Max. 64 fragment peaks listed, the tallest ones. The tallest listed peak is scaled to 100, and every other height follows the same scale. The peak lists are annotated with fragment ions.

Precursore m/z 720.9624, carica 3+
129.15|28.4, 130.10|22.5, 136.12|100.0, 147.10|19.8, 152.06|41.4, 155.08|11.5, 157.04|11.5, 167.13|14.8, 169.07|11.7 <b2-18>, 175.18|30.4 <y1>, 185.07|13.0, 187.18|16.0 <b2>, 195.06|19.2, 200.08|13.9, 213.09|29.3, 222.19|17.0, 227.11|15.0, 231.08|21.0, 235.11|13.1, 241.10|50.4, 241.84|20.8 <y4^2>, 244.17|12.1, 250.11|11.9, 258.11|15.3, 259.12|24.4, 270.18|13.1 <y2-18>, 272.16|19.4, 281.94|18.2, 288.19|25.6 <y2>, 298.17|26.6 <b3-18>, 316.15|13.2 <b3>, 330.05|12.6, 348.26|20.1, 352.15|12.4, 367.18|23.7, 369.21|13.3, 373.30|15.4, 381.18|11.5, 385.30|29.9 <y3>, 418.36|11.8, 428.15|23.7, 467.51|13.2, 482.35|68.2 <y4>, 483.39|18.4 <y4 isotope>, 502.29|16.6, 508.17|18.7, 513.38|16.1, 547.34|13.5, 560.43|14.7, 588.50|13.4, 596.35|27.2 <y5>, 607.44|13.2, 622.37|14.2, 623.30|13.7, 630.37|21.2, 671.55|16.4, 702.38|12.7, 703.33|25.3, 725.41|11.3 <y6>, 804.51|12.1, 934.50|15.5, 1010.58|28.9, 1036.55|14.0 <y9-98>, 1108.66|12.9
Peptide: EGEEPGPDSENS[+79.9663]QENPPLR (likely); else EGEEPGPDS[+79.9663]ENSQENPPLR (long shot)
The doubt is over which residue is modified.
From protein: MAP kinase-activating death domain protein (Madd, Q80U28)
Protein positions: 680-698
Species: Mus musculus

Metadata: Source species: Mus musculus. The mass spectrometer was Orbitrap Fusion Lumos. Fragment masses are of low resolution, good to about 0.5 m/z.